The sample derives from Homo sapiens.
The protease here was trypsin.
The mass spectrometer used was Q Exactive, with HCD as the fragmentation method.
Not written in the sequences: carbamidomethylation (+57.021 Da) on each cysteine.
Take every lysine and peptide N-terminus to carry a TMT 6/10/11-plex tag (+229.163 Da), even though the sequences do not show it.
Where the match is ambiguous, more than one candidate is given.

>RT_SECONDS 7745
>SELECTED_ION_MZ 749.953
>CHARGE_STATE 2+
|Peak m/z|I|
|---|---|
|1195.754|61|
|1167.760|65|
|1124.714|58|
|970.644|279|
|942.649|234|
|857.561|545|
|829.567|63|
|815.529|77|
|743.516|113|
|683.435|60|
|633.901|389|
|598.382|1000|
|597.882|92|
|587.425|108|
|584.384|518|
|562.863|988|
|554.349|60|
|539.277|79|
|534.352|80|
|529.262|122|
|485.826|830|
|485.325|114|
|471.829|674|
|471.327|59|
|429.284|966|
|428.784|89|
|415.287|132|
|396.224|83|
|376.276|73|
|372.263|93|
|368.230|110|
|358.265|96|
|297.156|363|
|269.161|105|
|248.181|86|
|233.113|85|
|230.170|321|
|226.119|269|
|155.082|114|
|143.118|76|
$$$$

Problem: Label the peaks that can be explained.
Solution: y2+ at 233.11; y6+ at 529.26; b1+ at 587.43; b3+ at 743.52; b4+ at 857.56; b5+ at 970.64; b5++ at 485.83; b6++ at 534.35; b7+ at 1124.71; b7++ at 562.86; b8+ at 1195.75; b8++ at 598.38; b9++ at 633.90; b10++ at 683.44; b7-NH3++ at 554.35; a4+ at 829.57; a5+ at 942.65; a8+ at 1167.76; int(PG) at 155.08; int(PGA) at 226.12; int(PGAA) at 297.16; int(PGAAV) at 396.22; intact tag at 230.17

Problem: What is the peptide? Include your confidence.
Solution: KGVNLPGAAVD, probability 99%